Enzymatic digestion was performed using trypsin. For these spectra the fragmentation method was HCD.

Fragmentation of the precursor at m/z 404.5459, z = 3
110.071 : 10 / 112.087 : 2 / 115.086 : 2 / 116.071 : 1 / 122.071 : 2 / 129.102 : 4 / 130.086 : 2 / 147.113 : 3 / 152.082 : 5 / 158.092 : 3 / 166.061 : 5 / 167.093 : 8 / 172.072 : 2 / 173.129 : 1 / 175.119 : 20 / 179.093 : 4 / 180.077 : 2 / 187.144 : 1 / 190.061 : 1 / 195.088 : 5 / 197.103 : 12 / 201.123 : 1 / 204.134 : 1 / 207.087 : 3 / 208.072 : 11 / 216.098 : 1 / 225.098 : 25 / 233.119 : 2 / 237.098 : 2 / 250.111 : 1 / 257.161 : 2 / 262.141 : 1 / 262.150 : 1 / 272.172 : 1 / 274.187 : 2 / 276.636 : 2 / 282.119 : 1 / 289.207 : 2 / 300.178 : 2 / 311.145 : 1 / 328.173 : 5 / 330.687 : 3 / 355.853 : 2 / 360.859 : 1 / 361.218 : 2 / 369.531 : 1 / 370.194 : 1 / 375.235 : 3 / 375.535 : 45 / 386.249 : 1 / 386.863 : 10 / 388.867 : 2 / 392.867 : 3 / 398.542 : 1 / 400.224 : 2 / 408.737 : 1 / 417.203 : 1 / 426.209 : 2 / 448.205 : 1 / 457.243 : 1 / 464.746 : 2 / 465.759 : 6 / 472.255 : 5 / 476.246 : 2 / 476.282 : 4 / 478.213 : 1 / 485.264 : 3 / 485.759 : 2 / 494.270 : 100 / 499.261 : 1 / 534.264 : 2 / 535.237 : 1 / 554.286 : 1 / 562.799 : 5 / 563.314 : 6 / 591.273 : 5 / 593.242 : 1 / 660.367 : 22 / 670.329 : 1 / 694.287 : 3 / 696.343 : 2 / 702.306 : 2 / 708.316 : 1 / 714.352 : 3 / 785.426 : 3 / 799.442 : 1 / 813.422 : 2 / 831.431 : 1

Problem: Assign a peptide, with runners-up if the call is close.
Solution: SHGNRPSTTVR 99%

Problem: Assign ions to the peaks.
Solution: 175.119 is y1; 274.187 is y2; 375.235 is y3; 476.282 is y4; 563.314 is y5; 660.367 is y6; 330.687 is y6²⁺; 408.737 is y7²⁺; 465.759 is y8²⁺; 494.270 is y9²⁺; 562.799 is y10²⁺; 375.535 is y10³⁺; 225.098 is b2; 282.119 is b3; 276.636 is b5²⁺; 158.092 is y1-NH3; 257.161 is y2-NH3; 799.442 is y7-NH3; 400.224 is y7-NH3²⁺; 457.243 is y8-NH3²⁺; 485.264 is y9-H2O²⁺; 485.759 is y9-NH3²⁺; 554.286 is y10-NH3²⁺; 207.087 is b2-H2O; 535.237 is b5-NH3; 197.103 is a2; 398.542 is precursor-H2O³⁺; 167.093 is internal HG-CO; 172.072 is internal GN; 173.129 is internal TV-CO; 195.088 is internal HG; 201.123 is internal TV; 328.173 is internal GNR; 110.071 is imm(H); 112.087 is imm(R-NH3)